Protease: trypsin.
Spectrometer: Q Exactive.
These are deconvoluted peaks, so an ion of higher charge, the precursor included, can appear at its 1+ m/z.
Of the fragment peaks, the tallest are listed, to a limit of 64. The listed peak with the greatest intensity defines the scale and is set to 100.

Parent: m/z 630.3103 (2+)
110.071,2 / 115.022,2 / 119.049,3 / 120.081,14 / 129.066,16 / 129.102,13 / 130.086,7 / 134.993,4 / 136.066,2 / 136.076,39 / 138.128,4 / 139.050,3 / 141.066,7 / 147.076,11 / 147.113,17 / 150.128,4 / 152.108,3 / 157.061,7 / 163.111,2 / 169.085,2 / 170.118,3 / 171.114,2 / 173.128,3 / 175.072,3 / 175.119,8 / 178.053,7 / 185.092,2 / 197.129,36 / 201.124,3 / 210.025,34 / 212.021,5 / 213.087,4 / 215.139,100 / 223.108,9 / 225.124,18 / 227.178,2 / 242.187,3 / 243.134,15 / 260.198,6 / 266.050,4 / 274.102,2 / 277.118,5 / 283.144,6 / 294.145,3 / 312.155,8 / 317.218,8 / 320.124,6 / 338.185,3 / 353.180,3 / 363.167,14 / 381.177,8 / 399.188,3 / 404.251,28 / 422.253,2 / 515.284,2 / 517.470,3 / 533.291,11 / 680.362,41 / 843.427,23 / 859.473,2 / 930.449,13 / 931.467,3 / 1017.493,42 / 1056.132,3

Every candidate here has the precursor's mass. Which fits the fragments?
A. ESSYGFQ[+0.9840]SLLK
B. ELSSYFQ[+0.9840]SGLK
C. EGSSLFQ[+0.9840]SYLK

Answer: B
The b and y ions that match come to 2 for A, 10 for B and 3 for C.

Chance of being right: 99%
Ions assigned: 120.081 = imm. F, 129.102 = y1-H2O, 130.086 = y1-NH3, 136.076 = imm. Y, 147.076 = internal SS-CO, 147.113 = y1, 157.061 = internal SS-H2O, 171.114 = internal GL, 173.128 = internal LS-CO, 175.072 = internal SS, 201.124 = internal LS, 215.139 = a2, 225.124 = b2-H2O, 242.187 = y2-H2O, 243.134 = b2, 260.198 = y2, 274.102 = internal Q[+0.9840]SG, 277.118 = internal FQ[+0.9840], 312.155 = b3-H2O, 317.218 = y3, 399.188 = b4-H2O, 404.251 = y4, 515.284 = y5-H2O, 533.291 = y5, 680.362 = y6, 843.427 = y7, 930.449 = y8, 1017.493 = y9